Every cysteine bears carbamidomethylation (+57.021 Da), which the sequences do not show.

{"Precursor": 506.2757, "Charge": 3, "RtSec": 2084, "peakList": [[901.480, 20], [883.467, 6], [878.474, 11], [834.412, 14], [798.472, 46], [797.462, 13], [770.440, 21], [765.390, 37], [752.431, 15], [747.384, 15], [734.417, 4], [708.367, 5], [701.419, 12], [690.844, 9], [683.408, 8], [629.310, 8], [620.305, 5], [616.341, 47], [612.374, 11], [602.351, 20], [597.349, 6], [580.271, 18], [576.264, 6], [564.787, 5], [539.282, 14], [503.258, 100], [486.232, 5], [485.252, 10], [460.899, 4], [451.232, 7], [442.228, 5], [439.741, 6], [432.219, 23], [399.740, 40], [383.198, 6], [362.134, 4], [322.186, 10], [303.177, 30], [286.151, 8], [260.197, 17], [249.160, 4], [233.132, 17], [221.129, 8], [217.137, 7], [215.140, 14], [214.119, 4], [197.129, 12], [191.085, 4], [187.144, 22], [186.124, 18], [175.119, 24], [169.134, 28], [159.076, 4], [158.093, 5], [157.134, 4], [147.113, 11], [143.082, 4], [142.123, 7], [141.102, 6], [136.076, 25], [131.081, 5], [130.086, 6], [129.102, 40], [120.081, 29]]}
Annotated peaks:
175.119  y1
303.177  y2
432.219  y3
503.258  y4
616.341  y5
747.384  y6
834.412  y7
612.374  b5
683.408  b6
770.440  b7
901.480  b8
158.093  y1-NH3
286.151  y2-NH3
486.232  y4-NH3
629.310  y11-H2O^2
169.134  b3-H2O^2
752.431  b7-H2O
883.467  b8-H2O
131.081  internal-AS-CO
159.076  internal-AS
442.228  internal-LQEA
Hits:
* KILQEASMIAEQR	0.99
Chemical formula: C64H113N19O21S; Backbone bonds with an ion: 8 of 12; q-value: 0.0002; Precursor neutral mass: 1515.805 Da

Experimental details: Experimental condition: organism: Metallosphaera javensis; material: whole cells; treatment: none (host monoculture). Proteolysis: trypsin. The measurements used Orbitrap Exploris 480 as the mass spectrometer and HCD for fragmentation.